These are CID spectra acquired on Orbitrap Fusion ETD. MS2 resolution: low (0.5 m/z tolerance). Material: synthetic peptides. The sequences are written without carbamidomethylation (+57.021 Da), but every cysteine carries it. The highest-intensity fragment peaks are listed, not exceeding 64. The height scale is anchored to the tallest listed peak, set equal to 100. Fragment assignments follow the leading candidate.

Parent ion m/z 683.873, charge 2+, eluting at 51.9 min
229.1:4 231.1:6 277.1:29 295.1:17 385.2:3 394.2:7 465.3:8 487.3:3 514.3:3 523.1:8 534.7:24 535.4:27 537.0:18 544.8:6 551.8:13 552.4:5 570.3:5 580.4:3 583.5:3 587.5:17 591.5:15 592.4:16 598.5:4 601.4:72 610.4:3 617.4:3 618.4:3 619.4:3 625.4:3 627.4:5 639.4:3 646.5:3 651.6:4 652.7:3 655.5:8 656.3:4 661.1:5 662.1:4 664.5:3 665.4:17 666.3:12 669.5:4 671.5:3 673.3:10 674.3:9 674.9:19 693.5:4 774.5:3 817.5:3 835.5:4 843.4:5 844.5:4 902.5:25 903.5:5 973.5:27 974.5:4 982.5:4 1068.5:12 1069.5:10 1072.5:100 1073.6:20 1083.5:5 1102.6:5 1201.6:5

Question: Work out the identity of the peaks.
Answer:
| m/z | ion |
|---|---|
| 295.1 | y2 |
| 394.2 | y3 |
| 465.3 | y4 |
| 835.5 | y7 |
| 982.5 | y8 |
| 1083.5 | y9 |
| 655.5 | y11^2 |
| 385.2 | b4 |
| 902.5 | b8 |
| 973.5 | b9 |
| 1072.5 | b10 |
| 537.0 | b10^2 |
| 1201.6 | b11 |
| 601.4 | b11^2 |
| 277.1 | y2-H2O |
| 514.3 | b5-H2O |
| 674.9 | precursor-H2O^2 |
| 903.5 | b8 iso1 |
| 974.5 | b9 iso1 |
| 1073.6 | b10 iso1 |

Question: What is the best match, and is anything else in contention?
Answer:
1. GLLTFRDVAVEF (confidence 0.99)

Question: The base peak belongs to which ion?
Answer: The signal at m/z 1072.5 is annotated b10: the first 10 residues (GLLTFRDVAV), charge 1+.

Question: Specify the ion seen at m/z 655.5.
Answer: At m/z 655.5 the ion is y11^2, which denotes the last 11 residues (LLTFRDVAVEF), charge 2+.

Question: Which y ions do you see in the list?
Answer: y2, y3, y4, y7, y8, y9 and y11.

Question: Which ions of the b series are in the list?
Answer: b4, b8, b9, b10 and b11.